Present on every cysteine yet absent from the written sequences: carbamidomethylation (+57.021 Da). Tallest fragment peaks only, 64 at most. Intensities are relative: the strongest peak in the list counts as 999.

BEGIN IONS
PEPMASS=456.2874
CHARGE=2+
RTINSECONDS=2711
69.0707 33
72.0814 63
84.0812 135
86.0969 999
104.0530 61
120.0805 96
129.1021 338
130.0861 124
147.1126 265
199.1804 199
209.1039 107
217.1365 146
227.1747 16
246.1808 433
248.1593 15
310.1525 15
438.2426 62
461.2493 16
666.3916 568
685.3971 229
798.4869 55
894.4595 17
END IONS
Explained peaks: {"147.1126": "y1", "246.1808": "y2", "685.3971": "y6", "798.4869": "y7", "227.1747": "b2", "666.3916": "b6", "129.1021": "y1-18", "130.0861": "y1-17", "199.1804": "a2", "72.0814": "imm V", "84.0812": "imm K-17", "86.0969": "imm L/I"}
Suggested sequence: IIARPDVK [almost certain]
Modifications: none; Monoisotopic mass: 910.5600 Da; Precursor mass error: +0.3 ppm; Intensity explained: 86%; Backbone bonds with an ion: 4 of 7; Source protein: Carbamoyltransferase (PP_4944, Q88D83); Residues: 329-336; Organism: Pseudomonas putida; Precursor neutral mass: 910.560 Da

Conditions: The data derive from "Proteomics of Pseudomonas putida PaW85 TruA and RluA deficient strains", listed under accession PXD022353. Sample source (organism): Pseudomonas putida KT2440. The sample: strain: PaW85 (KT2440 isogenic); material: whole cells; genotype: rluA deletion; medium: M9 glucose + casamino acids; time: mid-log phase. Digest: trypsin. Spectra were acquired on LTQ Orbitrap XL.